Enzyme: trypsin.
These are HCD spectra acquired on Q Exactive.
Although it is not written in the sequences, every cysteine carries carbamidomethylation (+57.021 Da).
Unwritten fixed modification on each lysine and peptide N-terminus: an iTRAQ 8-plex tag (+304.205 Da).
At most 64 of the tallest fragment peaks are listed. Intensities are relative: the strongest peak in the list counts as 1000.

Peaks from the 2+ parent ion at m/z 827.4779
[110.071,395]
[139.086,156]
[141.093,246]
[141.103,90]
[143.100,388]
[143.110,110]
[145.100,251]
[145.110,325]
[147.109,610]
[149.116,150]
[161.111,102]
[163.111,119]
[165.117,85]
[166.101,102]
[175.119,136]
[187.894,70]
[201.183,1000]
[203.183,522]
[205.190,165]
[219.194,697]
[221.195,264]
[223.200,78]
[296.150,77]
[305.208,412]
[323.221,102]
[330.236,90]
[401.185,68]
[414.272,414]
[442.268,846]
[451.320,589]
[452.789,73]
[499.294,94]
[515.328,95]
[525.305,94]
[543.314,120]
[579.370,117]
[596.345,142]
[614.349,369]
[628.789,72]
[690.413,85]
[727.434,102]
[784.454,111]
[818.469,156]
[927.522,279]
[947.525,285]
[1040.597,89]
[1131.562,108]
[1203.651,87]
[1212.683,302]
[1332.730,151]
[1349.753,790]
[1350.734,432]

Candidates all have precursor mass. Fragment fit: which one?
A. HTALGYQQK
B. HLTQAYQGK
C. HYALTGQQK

Answer: A

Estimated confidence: confident, 99%
What each peak is:
* 442.268 = b1
* 451.320 = y1
* 414.272 = a1
* 305.208 = intact tag
* 110.071 = imm H
* 614.349 = b3
* 1212.683 = y8
* 947.525 = b6
* 927.522 = y5
* 818.469 = p-H2O 2+
* 596.345 = b3-H2O
* 543.314 = b2
* 579.370 = y2
* 784.454 = b5
* 727.434 = b4
* 515.328 = a2
* 525.305 = b2-H2O
* 1040.597 = y6
* 1203.651 = b8
* 690.413 = y3-NH3